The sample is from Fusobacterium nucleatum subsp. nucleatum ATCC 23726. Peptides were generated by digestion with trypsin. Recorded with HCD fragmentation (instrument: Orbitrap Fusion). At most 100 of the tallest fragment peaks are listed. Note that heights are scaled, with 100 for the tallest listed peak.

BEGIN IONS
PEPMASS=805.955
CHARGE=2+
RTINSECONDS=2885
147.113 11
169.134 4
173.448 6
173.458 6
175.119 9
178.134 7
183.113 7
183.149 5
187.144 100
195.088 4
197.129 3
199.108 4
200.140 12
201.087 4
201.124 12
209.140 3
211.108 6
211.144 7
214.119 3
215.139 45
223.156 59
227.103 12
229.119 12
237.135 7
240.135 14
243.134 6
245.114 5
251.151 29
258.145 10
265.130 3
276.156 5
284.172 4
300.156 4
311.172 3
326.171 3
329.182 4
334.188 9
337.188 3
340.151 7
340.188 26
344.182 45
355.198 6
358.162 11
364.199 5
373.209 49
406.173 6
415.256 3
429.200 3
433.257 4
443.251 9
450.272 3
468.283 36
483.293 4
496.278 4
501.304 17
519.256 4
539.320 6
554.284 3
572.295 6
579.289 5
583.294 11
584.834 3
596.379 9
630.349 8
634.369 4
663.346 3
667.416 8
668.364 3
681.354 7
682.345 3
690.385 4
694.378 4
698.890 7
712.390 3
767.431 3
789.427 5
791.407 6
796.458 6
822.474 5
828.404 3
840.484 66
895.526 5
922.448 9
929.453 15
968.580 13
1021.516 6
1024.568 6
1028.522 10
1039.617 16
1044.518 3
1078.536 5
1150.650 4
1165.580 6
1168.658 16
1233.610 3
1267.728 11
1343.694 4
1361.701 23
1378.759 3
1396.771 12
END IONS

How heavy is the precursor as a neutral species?
Mass (neutral) 1609.895 Da, computed as (m/z − 1.00728) × 2.

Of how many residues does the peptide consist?
Residues: 14.

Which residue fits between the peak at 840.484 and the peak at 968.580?
Observed 128.096, residue mass 128.095, matched to lysine (K).

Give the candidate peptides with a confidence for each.
* TIEVEAKPLEKPEK	99%

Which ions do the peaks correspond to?
147.113: y1; 183.149: int PL-CO; 187.144: a2; 197.129: b2-H2O; 199.108: int PE-CO; 200.140: int AK; 201.087: int EA; 201.124: int EV-CO; 211.108: int EV-H2O; 211.144: int PL; 215.139: b2; 227.103: int PE; 229.119: int EV; 243.134: int IE; 258.145: y2-H2O; 276.156: y2; 300.156: int VEA; 311.172: int EAK-H2O; 326.171: b3-H2O; 329.182: int EAK; 340.151: int EVE-H2O; 340.188: int PLE; 344.182: b3; 355.198: y3-H2O; 358.162: int EVE; 373.209: y3; 415.256: a4; 429.200: int EVEA; 443.251: b4; 468.283: int KPLE; 483.293: y4-H2O; 501.304: y4; 554.284: b5-H2O; 572.295: b5; 584.834: y10++; 630.349: y5; 634.369: y11++; 694.378: int PLEKPE; 698.890: y12++; 822.474: y7-H2O; 840.484: y7; 968.580: y8; 1039.617: y9; 1150.650: y10-H2O; 1168.658: y10; 1267.728: y11; 1378.759: y12-H2O; 1396.771: y12
Probable co-eluting peptide: HIPVHVTEQMVGHK [z=2] - 251.151: b2; 284.172: y2; 828.404: y7; 929.453: y8; 1028.522: y9; 1165.580: y10; 1361.701: y12